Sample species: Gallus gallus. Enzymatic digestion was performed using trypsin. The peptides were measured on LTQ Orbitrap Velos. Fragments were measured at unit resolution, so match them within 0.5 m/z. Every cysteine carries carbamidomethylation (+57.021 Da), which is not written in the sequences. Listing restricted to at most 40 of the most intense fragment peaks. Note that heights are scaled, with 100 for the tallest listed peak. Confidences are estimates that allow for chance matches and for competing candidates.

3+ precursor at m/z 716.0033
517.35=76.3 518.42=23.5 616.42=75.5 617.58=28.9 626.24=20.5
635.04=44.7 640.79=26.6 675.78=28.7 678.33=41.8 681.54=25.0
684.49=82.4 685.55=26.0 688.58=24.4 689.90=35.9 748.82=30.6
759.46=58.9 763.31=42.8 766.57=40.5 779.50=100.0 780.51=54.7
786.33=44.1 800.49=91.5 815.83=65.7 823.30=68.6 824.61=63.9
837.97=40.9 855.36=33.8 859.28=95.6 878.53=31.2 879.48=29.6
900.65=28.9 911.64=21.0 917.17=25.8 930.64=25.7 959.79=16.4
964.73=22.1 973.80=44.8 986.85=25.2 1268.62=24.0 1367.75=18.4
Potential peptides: {"SIFNSAMQEMEVYVDNIR": "90%"}
PTMs: none
Elemental formula: C92H144N24O31S2
Calculated mass: 2144.9871 Da
Explained intensity: 42%
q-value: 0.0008
Observed mass: 2144.988 Da
Order not fixed by the main ion series: S1-I2, F3-E11, D15-I17
Fragment matches:
517.35	y(4)+
518.42	y(4)+ isotope
616.42	y(5)+
617.58	y(5)+ isotope
635.04	b(11)++
684.49	b(12)++
779.50	y(6)+
780.51	y(6)+ isotope
815.83	b(14)++
878.53	y(7)+
964.73	y(16)-H2O++
973.80	y(16)++
986.85	b(17)++
1268.62	b(11)+
1367.75	b(12)+